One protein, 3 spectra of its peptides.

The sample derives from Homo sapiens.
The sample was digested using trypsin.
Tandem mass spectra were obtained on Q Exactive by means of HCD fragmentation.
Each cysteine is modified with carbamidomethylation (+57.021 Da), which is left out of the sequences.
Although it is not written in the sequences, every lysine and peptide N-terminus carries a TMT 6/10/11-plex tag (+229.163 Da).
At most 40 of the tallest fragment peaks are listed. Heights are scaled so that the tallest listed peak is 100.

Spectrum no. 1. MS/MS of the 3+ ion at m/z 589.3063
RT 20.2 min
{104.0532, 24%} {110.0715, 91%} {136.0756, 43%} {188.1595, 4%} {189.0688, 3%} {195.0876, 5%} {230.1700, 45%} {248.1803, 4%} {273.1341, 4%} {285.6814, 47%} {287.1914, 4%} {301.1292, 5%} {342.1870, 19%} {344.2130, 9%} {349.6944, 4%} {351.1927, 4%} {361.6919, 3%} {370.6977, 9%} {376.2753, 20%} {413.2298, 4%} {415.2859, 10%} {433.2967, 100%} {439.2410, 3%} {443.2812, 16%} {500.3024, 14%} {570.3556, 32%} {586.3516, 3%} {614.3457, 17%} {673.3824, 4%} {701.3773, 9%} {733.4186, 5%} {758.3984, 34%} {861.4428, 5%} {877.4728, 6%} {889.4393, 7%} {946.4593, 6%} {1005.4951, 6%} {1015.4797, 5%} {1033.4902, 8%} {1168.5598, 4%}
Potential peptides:
- GGVGNSGMGSYHGK [secure]
Fragment ions: 104.0532 Imm-M, 110.0715 Imm-H, 136.0756 Imm-Y, 189.0688 int GM, 195.0876 int HG, 230.1700 tag ion, 273.1341 int YH-CO, 285.6814 y3²⁺, 287.1914 b1, 301.1292 int YH, 344.2130 b2, 376.2753 y1, 415.2859 a3, 433.2967 y2, 439.2410 y6²⁺, 443.2812 b3, 500.3024 b4, 570.3556 y3, 586.3516 a5, 614.3457 b5, 673.3824 a6, 701.3773 b6, 733.4186 y4, 758.3984 b7, 861.4428 a8, 877.4728 y6, 889.4393 b8, 946.4593 b9, 1005.4951 a10, 1015.4797 b10-H2O, 1033.4902 b10

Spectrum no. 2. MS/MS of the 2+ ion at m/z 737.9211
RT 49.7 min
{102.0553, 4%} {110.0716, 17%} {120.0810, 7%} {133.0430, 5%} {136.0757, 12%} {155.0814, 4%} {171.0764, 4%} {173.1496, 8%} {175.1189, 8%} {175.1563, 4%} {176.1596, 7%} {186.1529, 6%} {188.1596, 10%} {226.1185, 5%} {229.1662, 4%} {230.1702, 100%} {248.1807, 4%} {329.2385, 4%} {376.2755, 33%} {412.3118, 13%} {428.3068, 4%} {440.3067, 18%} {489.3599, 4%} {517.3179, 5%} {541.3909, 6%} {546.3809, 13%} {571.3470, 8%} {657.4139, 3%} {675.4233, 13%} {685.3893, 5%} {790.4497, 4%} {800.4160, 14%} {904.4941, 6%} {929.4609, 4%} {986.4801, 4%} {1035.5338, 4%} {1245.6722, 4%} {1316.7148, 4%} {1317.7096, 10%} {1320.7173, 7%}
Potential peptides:
- PLMNDEGLK [secure]
Fragment ions: 102.0553 Imm-E, 230.1702 tag ion, 376.2755 y1, 412.3118 a2, 440.3067 b2, 489.3599 y2, 546.3809 y3, 571.3470 b3, 657.4139 y4-H2O, 675.4233 y4, 685.3893 b4, 790.4497 y5, 800.4160 b5, 904.4941 y6, 929.4609 b6, 986.4801 b7, 1035.5338 y7

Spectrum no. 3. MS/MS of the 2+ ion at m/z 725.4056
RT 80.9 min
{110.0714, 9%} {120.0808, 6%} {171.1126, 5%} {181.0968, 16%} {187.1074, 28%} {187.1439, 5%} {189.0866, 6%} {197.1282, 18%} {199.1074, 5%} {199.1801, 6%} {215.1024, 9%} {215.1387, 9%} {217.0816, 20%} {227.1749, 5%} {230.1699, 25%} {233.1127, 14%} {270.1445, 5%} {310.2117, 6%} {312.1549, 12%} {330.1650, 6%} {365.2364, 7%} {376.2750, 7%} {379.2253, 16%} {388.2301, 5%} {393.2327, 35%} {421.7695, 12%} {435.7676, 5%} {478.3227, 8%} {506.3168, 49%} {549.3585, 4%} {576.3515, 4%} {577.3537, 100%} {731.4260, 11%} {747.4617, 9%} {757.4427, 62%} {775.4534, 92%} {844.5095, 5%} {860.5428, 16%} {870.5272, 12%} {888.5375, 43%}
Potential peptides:
- YIAPTILTDVD [secure]
Fragment ions: 171.1126 int PT-CO, 181.0968 int PT-H2O, 187.1439 int TI-CO, 189.0866 int TD-CO, 197.1282 int TI-H2O, 199.1074 int PT, 199.1801 int IL-CO, 215.1024 y2-H2O, 215.1387 int TI, 217.0816 int TD, 227.1749 int IL, 230.1699 tag ion, 233.1127 y2, 270.1445 int APT, 312.1549 int LTD-H2O, 330.1650 int LTD, 365.2364 a1, 393.2327 b1, 478.3227 a2, 506.3168 b2, 549.3585 a3, 577.3537 b3, 747.4617 a5, 757.4427 b5-H2O, 775.4534 b5, 860.5428 a6, 870.5272 b6-H2O, 888.5375 b6

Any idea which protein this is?
Aldehyde dehydrogenase, dimeric NADP-preferring (ALDH3A1, P30838).

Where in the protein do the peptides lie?
YIAPTILTDVD (315-325), GGVGNSGMGSYHGK (403-416), PLMNDEGLK (432-440).

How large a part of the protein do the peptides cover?
8% of the sequence (34 out of 453 residues).